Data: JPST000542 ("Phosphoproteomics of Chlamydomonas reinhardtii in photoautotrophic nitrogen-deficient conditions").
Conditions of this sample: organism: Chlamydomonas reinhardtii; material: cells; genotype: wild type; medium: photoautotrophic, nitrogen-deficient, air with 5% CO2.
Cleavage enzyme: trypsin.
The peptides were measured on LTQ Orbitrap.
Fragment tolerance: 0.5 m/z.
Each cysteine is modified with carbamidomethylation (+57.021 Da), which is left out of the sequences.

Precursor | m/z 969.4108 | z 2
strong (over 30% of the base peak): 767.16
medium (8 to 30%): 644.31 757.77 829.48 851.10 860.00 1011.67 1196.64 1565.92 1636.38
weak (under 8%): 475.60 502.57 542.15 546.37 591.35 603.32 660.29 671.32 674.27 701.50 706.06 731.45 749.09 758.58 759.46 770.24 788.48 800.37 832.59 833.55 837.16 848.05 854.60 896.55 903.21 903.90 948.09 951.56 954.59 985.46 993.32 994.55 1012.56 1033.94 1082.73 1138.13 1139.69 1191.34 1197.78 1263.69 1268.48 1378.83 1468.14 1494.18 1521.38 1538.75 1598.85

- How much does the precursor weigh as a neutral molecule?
  1936.807 Da, obtained as 2 × (m/z − 1.00728).

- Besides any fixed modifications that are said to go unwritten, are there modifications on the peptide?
  Yes. To be listed: phosphorylation on S1 and phosphorylation on S3.

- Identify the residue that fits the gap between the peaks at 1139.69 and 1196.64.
  The residue matching the gap of 56.95 is glycine (G), residue mass 57.02.

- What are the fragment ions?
  m/z 800.37: y10
m/z 954.59: y12 +PG
m/z 1011.67: y13 +G
m/z 1082.73: y14 +A
m/z 1139.69: y15 +G
m/z 1196.64: y16 +G
m/z 767.16: y20^2+
m/z 671.32: b6
m/z 837.16: y22-98^2+
m/z 644.31: b7-98
m/z 701.50: b8-98
m/z 829.48: b10-98
m/z 1565.92: b20-98
m/z 1012.56: y13 M+1
m/z 1197.78: y16 M+1

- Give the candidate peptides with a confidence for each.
  S(+79.97)AS(+79.97)PPAAGGAGPGPGSAAAAAGK
Chance of being right: 99%

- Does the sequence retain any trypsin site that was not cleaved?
  It has none.

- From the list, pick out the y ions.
  y10, y12, y13, y14, y15, y16 and y20.

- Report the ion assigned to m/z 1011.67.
  The m/z 1011.67 peak is y13, meaning the last 13 residues (GPGPGSAAAAAGK), charge 1+.